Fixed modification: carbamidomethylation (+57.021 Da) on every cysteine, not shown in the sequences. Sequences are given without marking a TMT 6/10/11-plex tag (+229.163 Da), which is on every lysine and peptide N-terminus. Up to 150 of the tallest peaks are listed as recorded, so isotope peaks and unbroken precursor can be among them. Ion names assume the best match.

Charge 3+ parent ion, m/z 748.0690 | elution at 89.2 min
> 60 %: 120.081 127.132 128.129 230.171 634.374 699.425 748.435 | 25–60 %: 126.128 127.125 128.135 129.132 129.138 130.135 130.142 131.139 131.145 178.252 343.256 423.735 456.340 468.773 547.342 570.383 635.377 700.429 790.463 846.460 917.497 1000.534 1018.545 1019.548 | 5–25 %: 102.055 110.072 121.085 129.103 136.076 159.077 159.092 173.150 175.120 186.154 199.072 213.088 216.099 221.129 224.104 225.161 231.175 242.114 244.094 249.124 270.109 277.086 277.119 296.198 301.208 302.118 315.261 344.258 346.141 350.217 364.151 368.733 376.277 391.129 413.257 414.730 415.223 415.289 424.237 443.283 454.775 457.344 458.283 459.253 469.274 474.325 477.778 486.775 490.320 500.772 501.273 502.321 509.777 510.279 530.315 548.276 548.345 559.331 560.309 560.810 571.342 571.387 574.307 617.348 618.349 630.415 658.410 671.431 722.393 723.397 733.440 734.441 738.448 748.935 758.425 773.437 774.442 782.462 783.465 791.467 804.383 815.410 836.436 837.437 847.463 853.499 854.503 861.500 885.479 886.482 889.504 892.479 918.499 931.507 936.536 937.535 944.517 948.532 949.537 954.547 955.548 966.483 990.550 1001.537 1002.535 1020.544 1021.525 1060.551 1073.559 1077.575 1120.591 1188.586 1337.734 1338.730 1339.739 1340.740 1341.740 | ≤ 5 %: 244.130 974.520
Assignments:
m/z 634.374: y4
m/z 230.171: intact tag
m/z 699.425: b4
m/z 120.081: imm F
m/z 128.129: reporter
m/z 127.132: reporter
m/z 790.463: y6
m/z 547.342: y3
m/z 127.125: reporter
m/z 126.128: reporter
m/z 131.145: reporter
m/z 570.383: b3
m/z 846.460: b5
m/z 129.132: reporter
m/z 1018.545: b7
m/z 128.135: reporter
m/z 129.138: reporter
m/z 917.497: b6
m/z 456.340: b2
m/z 1000.534: b7-H2O
m/z 343.256: b1
m/z 700.429: b4 M+1
m/z 130.135: reporter
m/z 1019.548: b7 M+1
m/z 131.139: reporter
m/z 130.142: reporter
m/z 635.377: y4 M+1
m/z 782.462: b5-CH4SO
m/z 617.348: y4-NH3
m/z 791.467: y6 M+1
m/z 948.532: y8
m/z 773.437: y6-NH3
m/z 1001.537: b7-H2O M+1
m/z 954.547: b7-CH4SO
m/z 847.463: b5 M+1
m/z 853.499: b6-CH4SO
m/z 277.119: internal FE
m/z 733.440: y5
m/z 249.124: internal TF
m/z 221.129: internal TF-CO
m/z 918.499: b6 M+1
m/z 548.345: y3 M+1
m/z 502.321: internal SGK
m/z 861.500: y7
m/z 315.261: a1
m/z 490.320: y2
m/z 346.141: internal FES-H2O
m/z 102.055: imm E
m/z 671.431: a4
m/z 415.289: internal GK
m/z 530.315: y3-NH3
m/z 1077.575: y9
m/z 949.537: y8 M+1
m/z 854.503: b6-CH4SO M+1
m/z 734.441: y5 M+1
m/z 277.086: internal EM(ox)
m/z 955.548: b7-CH4SO M+1
m/z 571.387: b3 M+1
m/z 774.442: y6-NH3 M+1
m/z 231.175: intact tag M+1
m/z 159.077: internal SA
m/z 391.129: internal NEM(ox)
m/z 783.465: b5-CH4SO M+1
m/z 364.151: internal FES
m/z 618.349: y4-NH3 M+1
m/z 889.504: a6
m/z 990.550: a7
m/z 1060.551: y9-NH3
m/z 931.507: y8-NH3
m/z 121.085: imm F M+1
m/z 1020.544: b7 M+2
m/z 216.099: internal SAG
m/z 344.258: b1 M+1
m/z 1002.535: b7-H2O M+2
m/z 457.344: b2 M+1
m/z 244.094: internal NE
m/z 244.130: internal GVS
Rank 1: ILNEM(ox)ATFESAGVSGKN [0.99]
Modifications: oxidation on M5 | Calculated mass: 2241.1717 Da | Precursor mass error: +6.0 ppm | Share of listed intensity explained: 69% | Bonds covered: 15 of 16 | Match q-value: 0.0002 | Source protein: Nicotinate-nucleotide--dimethylbenzimidazole phosphoribosyltransferase (cobT, B8G2F3) | Location: 352-368 | Organism: Desulfitobacterium hafniense | Residues the ladder does not order: K16-N17

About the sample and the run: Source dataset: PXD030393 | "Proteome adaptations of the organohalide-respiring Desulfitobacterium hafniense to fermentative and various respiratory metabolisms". The sample was sourced from Desulfitobacterium hafniense DCB-2. Recorded for this sample: strain: DCB-2; material: cells; extract: OFF-Gel peptide fraction; fraction: 02. Proteolysis: trypsin. For these measurements the instrument was Orbitrap Fusion Lumos and fragmentation was done by HCD.